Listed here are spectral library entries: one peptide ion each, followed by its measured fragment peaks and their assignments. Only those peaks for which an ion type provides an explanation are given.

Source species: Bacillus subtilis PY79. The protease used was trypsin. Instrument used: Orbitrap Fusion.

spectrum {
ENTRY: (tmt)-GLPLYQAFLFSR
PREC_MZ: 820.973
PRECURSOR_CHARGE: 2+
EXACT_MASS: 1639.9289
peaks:
120.081 (21) [imm(F)]
136.076 (26) [imm(Y)]
158.093 (6) [y1-NH3]
175.120 (21) [y1]
230.171 (100) [whole tag]
245.127 (11) [y2-NH3]
259.198 (15) [a1]
287.193 (64) [b1]
372.282 (51) [a2]
392.195 (6) [y3-NH3]
400.278 (45) [b2]
582.420 (8) [a4]
610.415 (42) [b4]
740.413 (10) [y6]
745.483 (7) [a5]
773.479 (23) [b5]
868.471 (8) [y7]
901.536 (16) [b6]
972.578 (22) [b7]
1031.534 (22) [y8]
1119.644 (12) [b8]
1144.619 (10) [y9]
1241.671 (83) [y10]
}
Est. probability: 0.99